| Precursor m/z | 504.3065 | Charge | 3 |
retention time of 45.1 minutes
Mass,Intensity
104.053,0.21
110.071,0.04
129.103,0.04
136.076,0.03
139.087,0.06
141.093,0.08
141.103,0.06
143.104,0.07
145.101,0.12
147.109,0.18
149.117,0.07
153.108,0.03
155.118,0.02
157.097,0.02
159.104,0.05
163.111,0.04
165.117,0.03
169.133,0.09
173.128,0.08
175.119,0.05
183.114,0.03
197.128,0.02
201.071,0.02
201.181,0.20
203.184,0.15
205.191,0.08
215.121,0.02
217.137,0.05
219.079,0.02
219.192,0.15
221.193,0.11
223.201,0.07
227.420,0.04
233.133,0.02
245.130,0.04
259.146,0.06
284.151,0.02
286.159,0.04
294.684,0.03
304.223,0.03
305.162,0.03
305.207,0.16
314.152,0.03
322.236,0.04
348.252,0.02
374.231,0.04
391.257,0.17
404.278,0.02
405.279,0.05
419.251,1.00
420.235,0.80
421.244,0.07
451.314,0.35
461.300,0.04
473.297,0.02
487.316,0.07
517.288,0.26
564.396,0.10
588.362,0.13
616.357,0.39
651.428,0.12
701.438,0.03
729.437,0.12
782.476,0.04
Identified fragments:
104.053,imm M
305.207,whole tag
420.235,b1
451.314,y1
517.288,b2
564.396,y2
588.362,a3
616.357,b3
651.428,y3
701.438,a4
729.437,b4
Possible identities:
1) [+304.2054]-DPVLMSLK[+304.2054] 0.99
Modifications: an iTRAQ 8-plex tag on the N-terminus and an iTRAQ 8-plex tag on K8
Elemental formula: C54[13C]14H119N15[15N]2O18S
Precursor mass error: -4.9 ppm
Explained intensity: 40%
Bond coverage: 7 of 7
Residues the ladder does not order: none

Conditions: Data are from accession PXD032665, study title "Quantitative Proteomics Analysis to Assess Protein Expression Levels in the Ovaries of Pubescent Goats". Derived from Capra hircus. The sample: strain: Anhui white goat; material: ovary; itraq mix: prepubertal and pubertal ovaries. Cleavage enzyme: trypsin. The spectra were recorded on Q Exactive HF.